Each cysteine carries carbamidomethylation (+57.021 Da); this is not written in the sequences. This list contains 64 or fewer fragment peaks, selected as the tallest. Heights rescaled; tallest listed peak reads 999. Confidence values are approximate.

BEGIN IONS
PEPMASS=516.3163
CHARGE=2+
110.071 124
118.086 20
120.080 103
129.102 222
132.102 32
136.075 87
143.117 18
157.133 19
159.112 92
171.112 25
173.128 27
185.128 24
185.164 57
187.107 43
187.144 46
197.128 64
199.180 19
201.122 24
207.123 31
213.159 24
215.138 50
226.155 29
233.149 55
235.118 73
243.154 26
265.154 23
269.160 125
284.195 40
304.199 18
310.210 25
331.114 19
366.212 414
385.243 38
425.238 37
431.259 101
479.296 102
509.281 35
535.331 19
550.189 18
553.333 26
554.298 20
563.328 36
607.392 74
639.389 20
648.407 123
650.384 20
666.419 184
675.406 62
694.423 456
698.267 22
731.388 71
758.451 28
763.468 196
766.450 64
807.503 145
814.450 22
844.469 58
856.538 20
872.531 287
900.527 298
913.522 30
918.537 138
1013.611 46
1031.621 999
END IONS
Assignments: 132.102 = y1 +I, 269.160 = y2 +H, 366.212 = y3 +P, 479.296 = y4 +I, 607.392 = y5 +K, 304.199 = y5++, 694.423 = y6 +S, 807.503 = y7 +I, 425.238 = b4, 553.333 = b5 +K, 666.419 = b6 +I, 763.468 = b7 +P, 900.527 = b8 +H, 648.407 = b6-H2O, 197.128 = a2, 310.210 = a3, 872.531 = a8, 1031.621 = p, 173.128 = int IS-CO, 201.122 = int IS, 207.123 = int PH-CO, 235.118 = int PH, 110.071 = imm(H)
Sequence: [Gln->pyro-Glu]-QLISKIPHI [99%]
From protein: Eukaryotic translation initiation factor 5 (EIF5, P55010)
Neutral mass: 1030.618 Da

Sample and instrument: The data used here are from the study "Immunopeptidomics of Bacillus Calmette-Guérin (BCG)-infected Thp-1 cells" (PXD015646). Experimental condition: organism: Homo sapiens infected with Mycobacterium bovis BCG; strain: THP-1; material: macrophage-like cells (PMA-differentiated); treatment: infection with BCG-GFP; extract: HLA class I-bound peptides (W6/32 immunoprecipitation); fraction: pooled odd HPLC fractions. The workflow contained no protease digestion step. The mass spectrometer was Orbitrap Fusion Lumos.